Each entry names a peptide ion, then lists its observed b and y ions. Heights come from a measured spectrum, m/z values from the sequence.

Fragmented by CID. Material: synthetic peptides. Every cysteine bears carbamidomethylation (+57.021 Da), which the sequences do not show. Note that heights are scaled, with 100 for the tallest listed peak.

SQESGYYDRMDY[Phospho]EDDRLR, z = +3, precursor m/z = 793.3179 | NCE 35
- 222.6557 4 [y3^2+]
- 280.1692 13 [y4^2+]
- 288.2030 3 [y2]
- 337.6826 4 [y5^2+]
- 345.1405 6 [b3]
- 402.2039 3 [y6^2+]
- 432.1725 2 [b4]
- 444.3041 9 [y3]
- 489.1940 2 [b5]
- 523.7188 31 [y7^2+]
- 543.7280 3 [b9^2+]
- 559.3311 8 [y4]
- 581.2322 4 [y8^2+]
- 609.2482 3 [b10^2+]
- 646.7525 7 [y9^2+]
- 652.2573 5 [b6]
- 666.7617 4 [b11^2+]
- 674.3580 3 [y5]
- 724.8030 18 [y10^2+]
- 782.3165 15 [y11^2+]
- 803.4006 1 [y6]
- 815.3206 4 [b7]
- 852.7978 2 [b13^2+]
- 863.8482 17 [y12^2+]
- 910.3113 2 [b14^2+]
- 930.3476 7 [b8]
- 945.3798 9 [y13^2+]
- 967.8248 3 [b15^2+]
- 973.8906 38 [y14^2+]
- 1017.4066 78 [y15^2+]
- 1045.8754 3 [b16^2+]
- 1046.4303 8 [y7]
- 1081.9279 100 [y16^2+]
- 1086.4487 4 [b9]
- 1102.4174 6 [b17^2+]
- 1145.9572 2 [y17^2+]
- 1217.4891 2 [b10]
- 1292.4977 2 [y9]
- 1332.5161 8 [b11]
- 1704.5884 1 [b13]
- 1819.6154 2 [b14]
- 1934.6422 3 [b15]

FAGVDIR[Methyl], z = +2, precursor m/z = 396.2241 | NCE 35
- 189.1346 2 [y1]
- 219.1128 45 [b2]
- 276.1343 4 [b3]
- 302.2187 25 [y2]
- 375.2027 11 [b4]
- 417.2456 21 [y3]
- 490.2296 16 [b5]
- 516.3140 4 [y4]
- 573.3355 100 [y5]
- 644.3726 7 [y6]

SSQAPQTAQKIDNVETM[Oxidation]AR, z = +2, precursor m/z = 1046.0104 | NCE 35
- 374.1670 3 [b4]
- 393.1915 1 [y3]
- 494.2391 9 [y4]
- 599.2784 1 [b6]
- 623.2817 8 [y5]
- 700.3260 2 [b7]
- 722.3502 6 [y6]
- 746.8749 5 [y13^2+]
- 771.3632 9 [b8]
- 810.9041 2 [y14^2+]
- 836.3931 45 [y7]
- 859.4305 100 [y15^2+]
- 894.9491 28 [y16^2+]
- 899.4218 8 [b9]
- 951.4200 34 [y8]
- 958.9545 7 [b18^2+]
- 1002.4944 7 [y18^2+]
- 1027.5167 12 [b10]
- 1064.5040 20 [y9]
- 1140.6007 19 [b11]
- 1192.5990 19 [y10]
- 1255.6277 42 [b12]
- 1320.6576 15 [y11]
- 1369.6707 5 [b13]
- 1391.6947 12 [y12]
- 1468.7390 6 [b14]
- 1492.7424 9 [y13]
- 1597.7816 9 [b15]
- 1698.8293 1 [b16]
- 1717.8538 13 [y15]
- 1916.9495 7 [y17]

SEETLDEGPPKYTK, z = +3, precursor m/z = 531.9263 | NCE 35
- 217.0819 14 [b2]
- 346.1245 3 [b3]
- 367.2158 2 [y6^2+]
- 395.7265 4 [y7^2+]
- 447.1722 2 [b4]
- 460.2478 8 [y8^2+]
- 517.7613 11 [y9^2+]
- 560.2562 1 [b5]
- 574.3033 11 [y10^2+]
- 624.8271 29 [y11^2+]
- 675.2832 2 [b6]
- 689.3484 100 [y12^2+]
- 753.8698 2 [y13^2+]

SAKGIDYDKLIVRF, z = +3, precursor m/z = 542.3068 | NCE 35
- 172.6001 2 [b4^2+]
- 211.1315 2 [y3^2+]
- 229.1421 6 [b5^2+]
- 286.6556 2 [b6^2+]
- 287.1714 2 [b3]
- 322.1874 5 [y2]
- 324.2156 5 [y5^2+]
- 344.1928 8 [b4]
- 368.1872 4 [b7^2+]
- 388.2631 20 [y6^2+]
- 421.2558 29 [y3]
- 425.7007 9 [b8^2+]
- 445.7766 8 [y7^2+]
- 457.2769 16 [b5]
- 489.7482 75 [b9^2+]
- 527.3082 74 [y8^2+]
- 534.3398 58 [y4]
- 572.3038 34 [b6]
- 584.8217 9 [y9^2+]
- 602.8323 6 [b11^2+]
- 641.3637 21 [y10^2+]
- 647.4239 66 [y5]
- 652.3665 4 [b12^2+]
- 669.8745 100 [y11^2+]
- 730.4170 4 [b13^2+]
- 733.9219 43 [y12^2+]
- 735.3672 18 [b7]
- 769.4405 2 [y13^2+]
- 775.5189 12 [y6]
- 850.3941 22 [b8]
- 890.5458 2 [y7]
- 978.4891 9 [b9]

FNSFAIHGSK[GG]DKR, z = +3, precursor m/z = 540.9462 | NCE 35
- 175.1190 3 [y1]
- 262.1186 18 [b2]
- 303.2139 27 [y2]
- 330.6930 5 [y4^2+]
- 349.1506 3 [b3]
- 402.7198 5 [y6^2+]
- 418.2408 1 [y3]
- 471.2492 12 [y7^2+]
- 496.2191 3 [b4]
- 527.7913 16 [y8^2+]
- 563.3098 27 [y9^2+]
- 602.2989 2 [b10^2+]
- 636.8440 45 [y10^2+]
- 660.3787 20 [y4]
- 680.3402 100 [b6]
- 723.8599 1 [b12^2+]
- 737.3815 38 [y12^2+]
- 747.4108 1 [y5]
- 804.4323 2 [y6]

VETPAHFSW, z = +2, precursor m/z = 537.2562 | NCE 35
- 205.0972 15 [y1]
- 229.1183 45 [b2]
- 292.1292 10 [y2]
- 330.1660 24 [b3]
- 372.6768 3 [y6^2+]
- 423.2007 20 [y7^2+]
- 435.2112 2 [b8^2+]
- 439.1976 6 [y3]
- 487.7220 3 [y8^2+]
- 498.2558 1 [b5]
- 576.2565 4 [y4]
- 635.3148 6 [b6]
- 647.2936 3 [y5]
- 744.3464 62 [y6]
- 782.3832 4 [b7]
- 845.3940 100 [y7]
- 869.4152 22 [b8]
- 974.4366 3 [y8]

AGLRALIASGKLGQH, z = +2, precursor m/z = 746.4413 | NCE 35
- 341.1568 23 [y3]
- 398.2510 13 [b4]
- 399.2169 3 [y8^2+]
- 454.2408 33 [y4]
- 469.2881 7 [b5]
- 512.3009 3 [y10^2+]
- 519.8246 7 [b11^2+]
- 576.3666 37 [b12^2+]
- 582.3722 40 [b6]
- 604.8773 23 [b13^2+]
- 625.8701 20 [y12^2+]
- 639.3573 20 [y6]
- 668.9066 77 [b14^2+]
- 682.4120 13 [y13^2+]
- 695.4563 100 [b7]
- 710.9228 7 [y14^2+]
- 726.3893 23 [y7]
- 766.4934 70 [b8]
- 797.4265 37 [y8]
- 853.5254 43 [b9]
- 910.5469 47 [b10]
- 1023.5945 7 [y10]
- 1038.6418 73 [b11]
- 1094.6317 13 [y11]
- 1151.7260 53 [b12]
- 1208.7473 30 [b13]
- 1336.8059 60 [b14]

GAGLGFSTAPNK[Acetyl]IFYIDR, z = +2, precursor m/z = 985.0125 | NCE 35
- 290.1459 2 [y2]
- 403.2299 5 [y3]
- 503.2613 3 [b6]
- 566.2933 13 [y4]
- 572.2933 6 [b12^2+]
- 590.2933 2 [b7]
- 604.3271 2 [y9^2+]
- 691.3409 4 [b8]
- 713.3617 25 [y5]
- 733.8856 4 [y12^2+]
- 762.3781 11 [b9]
- 807.4197 2 [y13^2+]
- 826.4457 10 [y6]
- 835.9305 5 [y14^2+]
- 892.4725 3 [y15^2+]
- 920.9832 11 [y16^2+]
- 996.5513 2 [y7]
- 1110.5942 2 [y8]
- 1143.5793 3 [b12]
- 1207.6470 100 [y9]
- 1256.6633 8 [b13]
- 1278.6841 31 [y10]
- 1379.7318 16 [y11]
- 1403.7318 6 [b14]
- 1466.7638 22 [y12]
- 1566.7952 2 [b15]
- 1613.8323 3 [y13]
- 1670.8536 4 [y14]
- 1679.8792 4 [b16]
- 1794.9061 2 [b17]

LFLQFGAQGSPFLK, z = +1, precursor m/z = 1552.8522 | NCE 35
- 502.3024 6 [b4]
- 504.3181 41 [y4]
- 591.3501 16 [y5]
- 648.3715 58 [y6]
- 649.3708 15 [b5]
- 776.4301 24 [y7]
- 777.4294 23 [b7]
- 847.4672 26 [y8]
- 904.4887 95 [y9]
- 905.4880 31 [b8]
- 962.5094 11 [b9]
- 1049.5415 55 [b10]
- 1051.5571 100 [y10]
- 1146.5942 13 [b11]
- 1179.6157 23 [y11]
- 1292.6997 50 [y12]
- 1293.6626 27 [b12]
- 1406.7467 40 [b13]
- 1439.7682 12 [y13]

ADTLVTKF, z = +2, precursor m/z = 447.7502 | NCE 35
- 166.0863 52 [y1]
- 187.0713 7 [b2]
- 288.1190 7 [b3]
- 294.1812 7 [y2]
- 354.7182 10 [y6^2+]
- 365.2107 25 [b7^2+]
- 395.2289 23 [y3]
- 401.2031 14 [b4]
- 494.2973 36 [y4]
- 500.2715 32 [b5]
- 601.3192 17 [b6]
- 607.3813 9 [y5]
- 708.4291 16 [y6]
- 729.4141 100 [b7]

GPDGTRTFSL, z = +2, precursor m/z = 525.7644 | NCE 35
- 155.0815 6 [b2]
- 219.1339 56 [y2]
- 270.1085 32 [b3]
- 327.1299 8 [b4]
- 366.2024 10 [y3]
- 416.7010 15 [b8^2+]
- 428.1776 11 [b5]
- 448.7273 3 [y8^2+]
- 460.2170 83 [b9^2+]
- 467.2500 9 [y4]
- 497.2536 34 [y9^2+]
- 584.2787 30 [b6]
- 623.3511 30 [y5]
- 685.3264 21 [b7]
- 724.3988 21 [y6]
- 781.4203 50 [y7]
- 832.3948 100 [b8]
- 896.4472 43 [y8]
- 919.4268 24 [b9]

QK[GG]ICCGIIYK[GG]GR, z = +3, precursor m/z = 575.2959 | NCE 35
- 232.1404 13 [y2]
- 242.6475 2 [b3^2+]
- 319.1745 19 [y4^2+]
- 322.6629 3 [b4^2+]
- 371.2037 1 [b2]
- 375.7165 48 [y5^2+]
- 431.1889 6 [b6^2+]
- 432.2585 6 [y6^2+]
- 460.7693 9 [y7^2+]
- 474.2783 36 [y3]
- 484.2878 3 [b3]
- 487.7310 36 [b7^2+]
- 540.7845 7 [y8^2+]
- 544.2730 17 [b8^2+]
- 620.7999 6 [y9^2+]
- 625.8046 2 [b9^2+]
- 637.3416 100 [y4]
- 644.3185 2 [b4]
- 677.3419 10 [y10^2+]
- 746.8736 7 [b10^2+]
- 750.4257 89 [y5]
- 775.3843 3 [b11^2+]
- 798.4109 1 [y11^2+]
- 861.3705 5 [b6]
- 863.5098 4 [y6]
- 920.5312 4 [y7]
- 974.4547 11 [b7]
- 1087.5387 2 [b8]